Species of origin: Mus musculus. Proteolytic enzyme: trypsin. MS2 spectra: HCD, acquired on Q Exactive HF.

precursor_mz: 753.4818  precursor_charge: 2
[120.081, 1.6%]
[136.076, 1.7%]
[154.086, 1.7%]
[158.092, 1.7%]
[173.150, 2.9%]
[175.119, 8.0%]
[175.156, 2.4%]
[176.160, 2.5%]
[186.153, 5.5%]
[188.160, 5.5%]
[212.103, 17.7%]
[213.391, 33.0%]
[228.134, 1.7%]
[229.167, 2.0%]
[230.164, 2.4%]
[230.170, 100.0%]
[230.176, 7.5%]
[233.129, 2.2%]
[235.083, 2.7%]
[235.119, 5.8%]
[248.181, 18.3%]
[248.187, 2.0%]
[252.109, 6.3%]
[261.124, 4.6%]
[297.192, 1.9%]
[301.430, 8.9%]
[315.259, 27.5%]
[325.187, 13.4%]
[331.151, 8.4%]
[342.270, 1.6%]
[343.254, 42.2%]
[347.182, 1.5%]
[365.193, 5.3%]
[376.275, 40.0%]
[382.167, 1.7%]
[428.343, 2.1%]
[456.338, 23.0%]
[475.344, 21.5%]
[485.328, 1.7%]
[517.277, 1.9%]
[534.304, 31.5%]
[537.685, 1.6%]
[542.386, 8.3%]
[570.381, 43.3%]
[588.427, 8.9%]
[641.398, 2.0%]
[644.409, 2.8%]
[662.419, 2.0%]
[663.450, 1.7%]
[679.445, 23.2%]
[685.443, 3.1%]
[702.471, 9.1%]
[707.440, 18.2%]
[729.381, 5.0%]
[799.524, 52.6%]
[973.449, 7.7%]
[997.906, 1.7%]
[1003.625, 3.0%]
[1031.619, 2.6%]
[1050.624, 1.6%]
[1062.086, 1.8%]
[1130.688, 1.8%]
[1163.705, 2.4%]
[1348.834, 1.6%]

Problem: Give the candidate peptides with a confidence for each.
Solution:
  [+229.1629]-ILNHPNIVK[+229.1629]: secure

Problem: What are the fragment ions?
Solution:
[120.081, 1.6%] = unassigned
[136.076, 1.7%] = unassigned
[154.086, 1.7%] = unassigned
[158.092, 1.7%] = unassigned
[173.150, 2.9%] = unassigned
[175.119, 8.0%] = unassigned
[175.156, 2.4%] = unassigned
[176.160, 2.5%] = unassigned
[186.153, 5.5%] = unassigned
[188.160, 5.5%] = unassigned
[212.103, 17.7%] = internal PN
[213.391, 33.0%] = unassigned
[228.134, 1.7%] = internal LN
[229.167, 2.0%] = unassigned
[230.164, 2.4%] = unassigned
[230.170, 100.0%] = cleaved tag
[230.176, 7.5%] = unassigned
[233.129, 2.2%] = unassigned
[235.083, 2.7%] = unassigned
[235.119, 5.8%] = internal HP
[248.181, 18.3%] = unassigned
[248.187, 2.0%] = unassigned
[252.109, 6.3%] = internal NH
[261.124, 4.6%] = unassigned
[297.192, 1.9%] = unassigned
[301.430, 8.9%] = unassigned
[315.259, 27.5%] = a1+
[325.187, 13.4%] = internal PNI
[331.151, 8.4%] = unassigned
[342.270, 1.6%] = unassigned
[343.254, 42.2%] = b1+
[347.182, 1.5%] = unassigned
[365.193, 5.3%] = internal LNH
[376.275, 40.0%] = y1+
[382.167, 1.7%] = unassigned
[428.343, 2.1%] = a2+
[456.338, 23.0%] = b2+
[475.344, 21.5%] = y2+
[485.328, 1.7%] = unassigned
[517.277, 1.9%] = unassigned
[534.304, 31.5%] = unassigned
[537.685, 1.6%] = unassigned
[542.386, 8.3%] = a3+
[570.381, 43.3%] = b3+
[588.427, 8.9%] = y3+
[641.398, 2.0%] = unassigned
[644.409, 2.8%] = unassigned
[662.419, 2.0%] = unassigned
[663.450, 1.7%] = unassigned
[679.445, 23.2%] = a4+
[685.443, 3.1%] = y4-NH3+
[702.471, 9.1%] = y4+
[707.440, 18.2%] = b4+
[729.381, 5.0%] = unassigned
[799.524, 52.6%] = y5+
[973.449, 7.7%] = unassigned
[997.906, 1.7%] = unassigned
[1003.625, 3.0%] = a7+
[1031.619, 2.6%] = b7+
[1050.624, 1.6%] = y7+
[1062.086, 1.8%] = unassigned
[1130.688, 1.8%] = b8+
[1163.705, 2.4%] = y8+
[1348.834, 1.6%] = unassigned

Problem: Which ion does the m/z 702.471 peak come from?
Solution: Ion: y4+. m/z: 702.471. Corresponds to the last 4 residues (NIVK), charge 1+.

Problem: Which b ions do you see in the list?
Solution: b1, b2, b3, b4, b7 and b8.

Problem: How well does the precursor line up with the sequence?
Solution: The m/z should be 753.4820 in theory, so the error is -0.3 ppm.